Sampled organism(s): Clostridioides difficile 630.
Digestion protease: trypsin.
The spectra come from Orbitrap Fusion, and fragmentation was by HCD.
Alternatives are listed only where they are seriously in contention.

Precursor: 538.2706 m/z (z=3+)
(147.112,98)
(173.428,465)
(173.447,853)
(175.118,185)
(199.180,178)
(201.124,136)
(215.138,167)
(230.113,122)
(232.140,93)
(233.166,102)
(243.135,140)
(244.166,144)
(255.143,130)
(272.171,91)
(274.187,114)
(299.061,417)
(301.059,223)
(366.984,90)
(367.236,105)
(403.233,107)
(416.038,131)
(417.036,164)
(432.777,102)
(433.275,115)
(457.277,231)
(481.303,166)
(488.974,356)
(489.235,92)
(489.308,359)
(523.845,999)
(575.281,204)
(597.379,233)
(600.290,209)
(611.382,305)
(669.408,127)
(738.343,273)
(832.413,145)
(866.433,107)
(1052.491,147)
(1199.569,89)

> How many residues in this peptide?
15 residues long.

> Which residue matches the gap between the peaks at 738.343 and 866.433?
Peak-to-peak difference 128.090; matches lysine (K), residue mass 128.095.

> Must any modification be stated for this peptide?
No, none.

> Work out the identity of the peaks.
{"y1 +R": 175.118, "y2 +V": 274.187, "y3 +E": 403.233, "y5 +GD": 575.281, "y6 +Y": 738.343, "y7 +K": 866.433, "y9 +GE": 1052.491, "y10 +F": 1199.569, "y10++": 600.290, "b3 +GAT": 230.113, "y8-H2O++": 489.235}

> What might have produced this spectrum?
GATALFGEKYGDEVR
Confidence in the match: 0.99

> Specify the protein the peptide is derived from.
Alanine--tRNA ligase (alaS, Q18BE7), residues 642 to 656.

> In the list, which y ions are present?
y1, y2, y3, y5, y6, y7, y9 and y10.

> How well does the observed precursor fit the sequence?
The deviation from the calculated m/z of 538.2704 is +0.4 ppm.

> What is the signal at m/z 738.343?
m/z 738.343 is y6: the last 6 residues (YGDEVR), charge 1+.